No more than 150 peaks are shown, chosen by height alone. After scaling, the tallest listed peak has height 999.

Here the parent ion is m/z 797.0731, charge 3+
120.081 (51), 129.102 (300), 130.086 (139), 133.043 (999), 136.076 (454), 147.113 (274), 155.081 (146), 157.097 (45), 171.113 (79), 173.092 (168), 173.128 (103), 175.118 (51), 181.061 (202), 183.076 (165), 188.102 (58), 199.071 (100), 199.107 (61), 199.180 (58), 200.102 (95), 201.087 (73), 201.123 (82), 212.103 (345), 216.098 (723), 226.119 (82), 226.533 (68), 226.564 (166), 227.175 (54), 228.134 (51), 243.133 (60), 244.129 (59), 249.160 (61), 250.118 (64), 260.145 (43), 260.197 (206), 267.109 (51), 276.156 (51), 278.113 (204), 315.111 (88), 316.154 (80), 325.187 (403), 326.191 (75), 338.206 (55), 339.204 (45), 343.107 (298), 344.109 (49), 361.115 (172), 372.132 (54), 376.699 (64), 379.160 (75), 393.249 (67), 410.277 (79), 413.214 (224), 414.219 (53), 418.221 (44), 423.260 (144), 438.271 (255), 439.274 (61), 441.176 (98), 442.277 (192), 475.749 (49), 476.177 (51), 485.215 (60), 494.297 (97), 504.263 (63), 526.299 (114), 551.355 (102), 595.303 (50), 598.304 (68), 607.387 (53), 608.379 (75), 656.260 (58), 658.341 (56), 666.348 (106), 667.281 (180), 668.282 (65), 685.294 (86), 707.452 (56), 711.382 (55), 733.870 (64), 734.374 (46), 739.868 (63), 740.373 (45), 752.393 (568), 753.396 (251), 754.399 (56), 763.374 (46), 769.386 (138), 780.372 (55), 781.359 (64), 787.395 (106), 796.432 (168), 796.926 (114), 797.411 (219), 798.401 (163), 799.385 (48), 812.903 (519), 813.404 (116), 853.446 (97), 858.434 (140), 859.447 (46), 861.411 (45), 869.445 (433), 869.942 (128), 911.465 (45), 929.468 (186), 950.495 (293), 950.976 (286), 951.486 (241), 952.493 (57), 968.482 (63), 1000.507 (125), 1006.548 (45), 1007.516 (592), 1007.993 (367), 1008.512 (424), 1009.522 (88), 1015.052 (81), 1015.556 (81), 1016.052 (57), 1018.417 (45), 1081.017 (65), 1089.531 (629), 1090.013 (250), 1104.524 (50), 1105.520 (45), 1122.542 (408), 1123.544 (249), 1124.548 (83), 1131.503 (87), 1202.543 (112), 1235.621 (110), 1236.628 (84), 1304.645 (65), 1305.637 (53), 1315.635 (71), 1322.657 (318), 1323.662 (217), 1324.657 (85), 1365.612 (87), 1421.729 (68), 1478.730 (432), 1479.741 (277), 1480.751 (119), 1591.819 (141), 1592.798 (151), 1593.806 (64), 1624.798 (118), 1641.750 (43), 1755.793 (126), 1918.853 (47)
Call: EAC[Carbamidomethyl]PNLLIGVSLDGPTPEIHEK, secure, 99%
Calculated monoisotopic mass: 2388.1995 Da; Error: -0.9 ppm; Matched intensity: 49%; Bonds covered: 17 of 21; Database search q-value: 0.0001; Protein's organism: Fervidobacterium pennivorans; Observed mass: 2388.197 Da
Assignments:
147.113  y1
276.156  y2
413.214  y3
526.299  y4
752.393  y6
376.699  y6 2+
853.446  y7
950.495  y8
475.749  y8 2+
1007.516  y9
504.263  y9 2+
1122.542  y10
1235.621  y11
1322.657  y12
1421.729  y13
1478.730  y14
739.868  y14 2+
1591.819  y15
1015.052  y19 2+
201.087  b2
361.115  b3
685.294  b6
911.465  b8
968.482  b9
129.102  y1-H2O
130.086  y1-NH3
418.221  y7-H2O 2+
1104.524  y10-H2O
1304.645  y12-H2O
1006.548  y19-NH3 2+
183.076  b2-H2O
343.107  b3-H2O
667.281  b6-H2O
780.372  b7-H2O
781.359  b7-NH3
173.092  a2
226.119  internal-GVS-H2O
244.129  internal-GVS
325.187  internal-PNL
372.132  internal-C[Carbamidomethyl]PN
438.271  internal-PNLL
485.215  internal-C[Carbamidomethyl]PNL
551.355  internal-PNLLI
608.379  internal-PNLLIG
133.043  imm C(cam)
326.191  internal-PNL iso1
344.109  b3-H2O iso1
414.219  y3 iso1
439.274  internal-PNLL iso1
668.282  b6-H2O iso1
740.373  y14 2+ iso1
753.396  y6 iso1
754.399  y6 iso2
1008.512  y9 iso1
1009.522  y9 iso2
1015.556  y19 2+ iso1
1016.052  y19 2+ iso2
1105.520  y10-H2O iso1
1123.544  y10 iso1
1124.548  y10 iso2
1236.628  y11 iso1
1305.637  y12-H2O iso1
1323.662  y12 iso1
1324.657  y12 iso2
1479.741  y14 iso1
1480.751  y14 iso2

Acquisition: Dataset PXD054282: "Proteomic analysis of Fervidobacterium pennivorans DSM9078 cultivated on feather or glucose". The sample was obtained from Fervidobacterium pennivorans DSM 9078. Sample details: strain: DSM 9078; genome: CP003260. Protease used: trypsin. Spectrometer: Orbitrap Exploris 480.